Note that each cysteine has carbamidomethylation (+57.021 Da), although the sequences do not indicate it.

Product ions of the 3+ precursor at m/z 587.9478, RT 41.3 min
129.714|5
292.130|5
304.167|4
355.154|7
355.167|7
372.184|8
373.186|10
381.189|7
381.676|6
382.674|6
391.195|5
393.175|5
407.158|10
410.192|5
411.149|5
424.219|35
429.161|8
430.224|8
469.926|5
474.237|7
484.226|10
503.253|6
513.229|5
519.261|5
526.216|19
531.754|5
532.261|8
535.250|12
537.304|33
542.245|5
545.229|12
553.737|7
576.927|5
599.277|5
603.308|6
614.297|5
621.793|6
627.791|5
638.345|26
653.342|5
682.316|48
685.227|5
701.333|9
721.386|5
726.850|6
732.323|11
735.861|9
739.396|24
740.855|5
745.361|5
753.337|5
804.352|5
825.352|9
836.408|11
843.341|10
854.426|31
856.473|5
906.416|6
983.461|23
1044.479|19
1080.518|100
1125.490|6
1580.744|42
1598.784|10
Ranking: {"YQDKFPEDTTINYK": "secure"}
PTMs: none | Molecular formula: C80H116N18O27 | Monoisotopic mass: 1760.8257 Da | Precursor mass error: -2.4 ppm | Cleavages seen: 12 of 13 | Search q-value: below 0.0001 | Protein: Complement factor H-like (LOC115170075, A0A674CVR4) | Residues: 174-187
Peak identities:
1080.52: y9
682.32: b5
1580.74: y13-18
424.22: y3
537.30: y4
854.43: y7
638.35: y5
739.40: y6
983.46: y8
535.25: b4
836.41: y7-18
1598.78: y13
407.16: b3
735.86: y12^2
532.26: y9-17^2
372.18: QDK internal
381.19: b6-18^2
553.74: b9-18^2
381.68: b6-17^2
726.85: b12^2
531.75: y9-18^2
391.20: DKF internal
614.30: y10^2
292.13: b2
721.39: y6-18

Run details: For digestion, trypsin was used. Spectra were acquired on timsTOF Pro.